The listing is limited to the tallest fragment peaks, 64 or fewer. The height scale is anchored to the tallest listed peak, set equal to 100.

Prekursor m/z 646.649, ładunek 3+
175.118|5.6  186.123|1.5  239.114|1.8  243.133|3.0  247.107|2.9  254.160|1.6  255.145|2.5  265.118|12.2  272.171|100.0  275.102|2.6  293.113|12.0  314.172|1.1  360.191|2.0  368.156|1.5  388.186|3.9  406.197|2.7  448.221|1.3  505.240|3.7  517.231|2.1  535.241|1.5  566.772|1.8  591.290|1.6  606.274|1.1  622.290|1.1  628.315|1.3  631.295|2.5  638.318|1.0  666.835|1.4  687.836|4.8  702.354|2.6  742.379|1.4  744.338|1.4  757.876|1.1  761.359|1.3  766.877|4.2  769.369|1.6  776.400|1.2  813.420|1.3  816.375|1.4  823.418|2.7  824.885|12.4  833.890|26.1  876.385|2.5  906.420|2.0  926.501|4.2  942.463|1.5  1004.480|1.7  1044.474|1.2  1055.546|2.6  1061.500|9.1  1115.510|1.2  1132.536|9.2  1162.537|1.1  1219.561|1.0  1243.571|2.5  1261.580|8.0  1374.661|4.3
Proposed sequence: EYIEAGKDQQGKGFDPR, probability 0.99
PTMs: none; Matched intensity: 73%; Source protein: Class II fructose-1,6-bisphosphate aldolase (fba, A0A3E2VSQ5); Protein positions: 244-260; Species: Enterocloster citroniae
Fragment ions:
- y2, 272.171
- b15^2+, 833.890
- b15-H2O^2+, 824.885
- a2, 265.118
- b2, 293.113
- y1, 175.118
- y14^2+, 766.877
- b3-H2O, 388.186
- IE internal, 243.133
- b3, 406.197
- y15^2+, 823.418
- y13^2+, 702.354
- b2-H2O, 275.102
- y2-NH3, 255.145
- b4-H2O, 517.231
- y6^2+, 360.191
- b8, 906.420
- y2-H2O, 254.160
- y5, 591.290
- GK internal, 186.123
- b4, 535.241
- y12^2+, 666.835
- KGFD internal, 448.221
- y7, 776.400
- IEA internal, 314.172
- b10, 1162.537
- y14-H2O^2+, 757.876
- b5, 606.274
- b11, 1219.561
- y11^2+, 638.318

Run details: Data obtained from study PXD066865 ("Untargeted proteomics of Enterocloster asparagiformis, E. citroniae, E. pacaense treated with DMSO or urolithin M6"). Conditions of this sample: material: cell lysate; treatment: vehicle (DMSO); time: 4 h. Enzyme used for proteolysis: trypsin. Instrument: Orbitrap Fusion.